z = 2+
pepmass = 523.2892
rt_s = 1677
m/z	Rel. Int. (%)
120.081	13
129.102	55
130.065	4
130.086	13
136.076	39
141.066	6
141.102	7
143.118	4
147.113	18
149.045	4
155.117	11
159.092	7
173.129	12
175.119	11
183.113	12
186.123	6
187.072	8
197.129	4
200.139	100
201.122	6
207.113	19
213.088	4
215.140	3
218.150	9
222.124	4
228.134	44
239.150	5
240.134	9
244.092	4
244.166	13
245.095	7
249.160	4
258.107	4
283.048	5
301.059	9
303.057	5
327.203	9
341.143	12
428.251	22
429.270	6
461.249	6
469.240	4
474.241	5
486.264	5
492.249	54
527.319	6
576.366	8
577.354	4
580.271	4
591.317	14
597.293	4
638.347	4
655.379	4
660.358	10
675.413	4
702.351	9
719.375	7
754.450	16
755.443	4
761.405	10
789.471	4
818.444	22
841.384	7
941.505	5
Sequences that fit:
#1 NIVQVPM(ox)TK - 99%
Modifications: oxidation on M7; Elemental formula: C45H80N12O14S; Theoretical neutral mass: 1044.5638 Da; Explained intensity: 52%; Bonds covered: 5 of 8; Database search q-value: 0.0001; Observed mass: 1044.564 Da; Order not fixed by the main ion series: N1-I2, P6-T8
Fragment assignments: 129.102 (y1-H2O+) | 130.086 (y1-NH3+) | 147.113 (y1+) | 200.139 (a2+) | 228.134 (b2+) | 327.203 (b3+) | 428.251 (y4-CH4SO+) | 474.241 (y4-H2O+) | 492.249 (y4+) | 527.319 (y5-CH4SO+) | 591.317 (y5+) | 655.379 (y6-CH4SO+) | 702.351 (y6-NH3+) | 719.375 (y6+) | 754.450 (y7-CH4SO+) | 818.444 (y7+)

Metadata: The sample originates from Arabidopsis thaliana. Proteins were proteolysed with trypsin. These are HCD spectra acquired on Orbitrap Exploris 480.